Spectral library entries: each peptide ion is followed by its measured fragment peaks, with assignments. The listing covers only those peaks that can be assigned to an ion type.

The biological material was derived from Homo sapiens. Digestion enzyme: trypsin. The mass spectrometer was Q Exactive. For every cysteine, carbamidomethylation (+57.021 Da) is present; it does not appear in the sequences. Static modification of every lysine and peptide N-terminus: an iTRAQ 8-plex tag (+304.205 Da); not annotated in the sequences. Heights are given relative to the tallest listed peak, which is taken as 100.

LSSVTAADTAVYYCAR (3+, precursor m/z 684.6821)
(136.076, 60.8) (Imm-Y)
(143.082, 12.2) (int. AA)
(158.092, 15.2) (y1-17)
(173.092, 26.3) (int. TA)
(175.119, 53.4) (y1)
(199.071, 23.3) (int. DT-18)
(217.082, 14.5) (int. DT)
(389.160, 20.1) (y3-17)
(406.187, 21.5) (y3)
(418.293, 76.7) (b1)
(487.316, 15.6) (b2-18)
(505.327, 21.8) (b2)
(569.250, 53.8) (y4)
(574.348, 38.6) (b3-18)
(592.358, 52.1) (b3)
(673.416, 22.3) (b4-18)
(691.426, 37.7) (b4)
(732.313, 100.0) (y5)
(774.464, 45.2) (b5-18)
(792.474, 33.2) (b5)
(831.381, 64.7) (y6)
(845.499, 15.0) (b6-18)
(863.512, 32.8) (b6)
(934.545, 15.7) (b7)
(1003.459, 14.4) (y8)
(1049.576, 12.4) (b8)
Match confidence: 99%

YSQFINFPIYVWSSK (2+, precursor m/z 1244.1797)
(136.075, 58.0) (Imm-Y)
(159.091, 78.3) (Imm-W)
(305.208, 69.3) (intact tag)
(374.207, 21.6) (int. PIY)
(440.276, 34.4) (a1)
(451.314, 94.2) (y1)
(468.272, 98.8) (b1)
(537.289, 22.7) (b2-18)
(538.347, 21.1) (y2)
(555.301, 33.5) (b2)
(625.376, 33.7) (y3)
(665.349, 29.3) (b3-18)
(683.364, 80.9) (b3)
(811.449, 72.1) (y4)
(830.432, 100.0) (b4)
(943.509, 33.0) (b5)
(1057.551, 57.5) (b6)
(1204.626, 61.1) (b7)
(1283.721, 26.0) (y8)
Match confidence: 99%

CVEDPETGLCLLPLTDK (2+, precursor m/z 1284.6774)
(133.043, 11.3) (Imm-C(cam))
(305.209, 23.6) (intact tag)
(437.245, 9.1) (a1)
(451.315, 58.9) (y1)
(465.240, 43.6) (b1)
(536.312, 7.9) (a2)
(564.307, 15.1) (b2)
(566.345, 10.6) (y2)
(665.358, 8.1) (a3)
(667.391, 10.2) (y3)
(693.352, 25.9) (b3)
(808.379, 100.0) (b4)
(877.528, 41.5) (y5)
Match confidence: 99%

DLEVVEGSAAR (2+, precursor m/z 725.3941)
(112.087, 8.5) (Imm-R-17)
(143.082, 6.9) (int. AA)
(158.093, 16.3) (y1-17)
(175.119, 44.0) (y1)
(392.241, 6.4) (a1)
(420.236, 100.0) (b1)
(461.246, 42.7) (y5)
(505.328, 7.4) (a2)
(533.321, 13.3) (b2)
(590.280, 16.9) (y6)
(634.367, 7.7) (a3)
(662.364, 41.7) (b3)
(689.356, 16.1) (y7)
(761.433, 27.9) (b4)
(788.426, 24.6) (y8)
(860.499, 11.9) (b5)
(917.467, 16.0) (y9)
(1030.554, 49.1) (y10)
Match confidence: 99%